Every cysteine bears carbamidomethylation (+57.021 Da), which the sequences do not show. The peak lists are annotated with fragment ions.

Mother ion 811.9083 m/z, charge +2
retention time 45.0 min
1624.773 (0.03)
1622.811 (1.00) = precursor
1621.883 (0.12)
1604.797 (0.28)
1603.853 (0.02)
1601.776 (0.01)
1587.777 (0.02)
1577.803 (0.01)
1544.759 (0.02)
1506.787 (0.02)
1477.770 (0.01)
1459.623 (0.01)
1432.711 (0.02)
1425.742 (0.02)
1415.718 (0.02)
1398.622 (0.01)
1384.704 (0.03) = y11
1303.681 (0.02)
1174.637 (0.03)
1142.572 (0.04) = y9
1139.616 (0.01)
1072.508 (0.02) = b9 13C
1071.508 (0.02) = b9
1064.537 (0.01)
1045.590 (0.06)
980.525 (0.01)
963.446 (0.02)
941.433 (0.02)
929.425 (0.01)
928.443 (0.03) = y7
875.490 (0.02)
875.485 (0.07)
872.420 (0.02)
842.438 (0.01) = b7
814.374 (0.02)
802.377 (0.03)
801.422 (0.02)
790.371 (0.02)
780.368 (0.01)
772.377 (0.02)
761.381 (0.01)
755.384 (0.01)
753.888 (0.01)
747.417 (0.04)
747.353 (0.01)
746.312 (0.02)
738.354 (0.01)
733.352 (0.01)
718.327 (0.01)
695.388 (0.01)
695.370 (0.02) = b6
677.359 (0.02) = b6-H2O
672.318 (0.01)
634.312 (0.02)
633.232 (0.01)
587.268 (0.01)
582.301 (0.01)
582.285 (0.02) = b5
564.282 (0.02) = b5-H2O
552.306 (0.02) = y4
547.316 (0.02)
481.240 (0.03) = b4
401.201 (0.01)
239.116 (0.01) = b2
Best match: HTLETIFNDYIEK
Assignment confidence: 90%
PTMs: none
Theoretical neutral mass: 1621.7988 Da
Precursor error: +2.0 ppm
Bonds covered: 6 of 12
Observed mass: 1621.802 Da
Likely co-fragmented peptide: STEEEGIQSITDALK [z=2] - b6 633.232, y8 875.485, y10 1045.590, y11 1174.637, y13 1432.711

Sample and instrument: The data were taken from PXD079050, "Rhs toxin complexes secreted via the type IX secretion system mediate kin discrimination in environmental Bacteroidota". This one is from Chryseobacterium nematophagum. The sample: material: culture supernatant (secreted proteins); time: overnight culture; extract: TCA precipitation. The enzyme used for digestion was trypsin. Source instrument: timsTOF HT.